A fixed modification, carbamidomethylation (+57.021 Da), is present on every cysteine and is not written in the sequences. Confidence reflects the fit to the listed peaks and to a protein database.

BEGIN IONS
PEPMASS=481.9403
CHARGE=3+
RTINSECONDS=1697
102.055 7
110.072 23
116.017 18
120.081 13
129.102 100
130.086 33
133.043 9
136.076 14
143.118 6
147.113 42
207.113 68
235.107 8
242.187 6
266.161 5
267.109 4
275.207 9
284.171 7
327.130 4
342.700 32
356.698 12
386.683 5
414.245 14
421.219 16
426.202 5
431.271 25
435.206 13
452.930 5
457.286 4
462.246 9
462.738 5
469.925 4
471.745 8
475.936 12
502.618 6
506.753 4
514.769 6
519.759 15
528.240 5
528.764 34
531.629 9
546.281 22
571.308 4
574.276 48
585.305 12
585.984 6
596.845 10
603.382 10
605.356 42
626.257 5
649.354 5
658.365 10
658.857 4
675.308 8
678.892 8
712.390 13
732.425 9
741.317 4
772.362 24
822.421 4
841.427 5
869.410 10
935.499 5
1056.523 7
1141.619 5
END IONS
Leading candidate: SFARIHETNLKK (confidence 99%)
Mods: none; Chemical formula: C64H106N20O18; Precursor error: -0.2 ppm; Share of listed intensity explained: 61%; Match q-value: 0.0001; Protein match: Aconitate hydratase, mitochondrial (ACO2, Q99798); Residues: 690-701; Order not shown by the fragments: A3-R4, I5-H6
Peak identities:
- 102.055: imm. E
- 110.072: imm. H
- 120.081: imm. F
- 129.102: y1-H2O
- 130.086: y1-NH3
- 147.113: y1
- 207.113: a2
- 235.107: b2
- 242.187: int. LK
- 267.109: int. HE
- 275.207: y2
- 356.698: b6 2+
- 421.219: b7 2+
- 452.930: y11 3+
- 462.246: b4
- 462.738: b8-H2O 2+
- 471.745: b8 2+
- 475.936: precursor-H2O 3+
- 519.759: b9-H2O 2+
- 528.764: b9 2+
- 585.305: b10 2+
- 596.845: y10-NH3 2+
- 603.382: y5
- 605.356: y10 2+
- 649.354: b11 2+
- 678.892: y11 2+
- 712.390: b6
- 732.425: y6
- 841.427: b7
- 1056.523: b9

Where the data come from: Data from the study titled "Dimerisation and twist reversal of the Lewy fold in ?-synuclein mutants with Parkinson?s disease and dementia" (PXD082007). The sample derives from Homo sapiens. Experimental condition: material: brain; extract: sarkosyl-insoluble fraction; method: label-free LC-MS/MS, Q Exactive Plus. The protease used was trypsin. MS/MS fragmentation: HCD.